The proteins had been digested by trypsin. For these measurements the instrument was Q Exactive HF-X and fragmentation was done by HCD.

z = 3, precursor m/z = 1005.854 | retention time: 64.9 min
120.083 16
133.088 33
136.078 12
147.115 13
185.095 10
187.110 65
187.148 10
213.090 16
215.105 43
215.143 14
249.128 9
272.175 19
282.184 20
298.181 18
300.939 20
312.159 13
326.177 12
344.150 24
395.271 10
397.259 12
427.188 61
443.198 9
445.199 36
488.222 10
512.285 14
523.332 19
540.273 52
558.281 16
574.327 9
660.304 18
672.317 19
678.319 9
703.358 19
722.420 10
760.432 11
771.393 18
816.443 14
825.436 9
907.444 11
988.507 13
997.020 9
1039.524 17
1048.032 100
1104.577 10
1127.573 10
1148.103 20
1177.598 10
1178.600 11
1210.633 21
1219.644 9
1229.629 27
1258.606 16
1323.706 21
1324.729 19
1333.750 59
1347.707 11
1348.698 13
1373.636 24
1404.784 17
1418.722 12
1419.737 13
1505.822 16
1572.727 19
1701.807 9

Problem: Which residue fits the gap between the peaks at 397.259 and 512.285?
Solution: gap=115.026; residue=aspartate (D); residue mass=115.027

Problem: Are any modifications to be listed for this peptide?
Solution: Yes, it has deamidation on N16 and carbamidomethylation on C22.

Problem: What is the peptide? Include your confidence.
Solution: DVETLYSIPLALQAQN[Deamidated]MDQIVC[Carbamidomethyl]DHLK
Match confidence: 90%

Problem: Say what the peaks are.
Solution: {"y1": 147.115, "y3": 397.259, "y4": 512.285, "y5": 672.317, "y6": 771.393, "y9": 1127.573, "y10": 1258.606, "y11": 1373.636, "y13": 1572.727, "y15(2+)": 907.444, "y18(2+)": 1048.032, "y19(2+)": 1104.577, "y20(2+)": 1148.103, "y21(2+)": 1229.629, "b2": 215.105, "b3": 344.150, "b4": 445.199, "b5": 558.281, "y11-H2O(2+)": 678.319, "y18-NH3(2+)": 1039.524, "b4-H2O": 427.188, "b5-H2O": 540.273, "a2": 187.110, "internal TL-CO": 187.148, "internal TL": 215.143, "internal PLA": 282.184, "internal SIP": 298.181, "internal IPLA": 395.271, "internal MDQI": 488.222, "internal PLALQ": 523.332, "Imm-Y": 136.078}

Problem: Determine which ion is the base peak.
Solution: For m/z 1048.032, the assignment is y18(2+): the last 18 residues (PLALQAQNMDQIVCDHLK), charge 2+.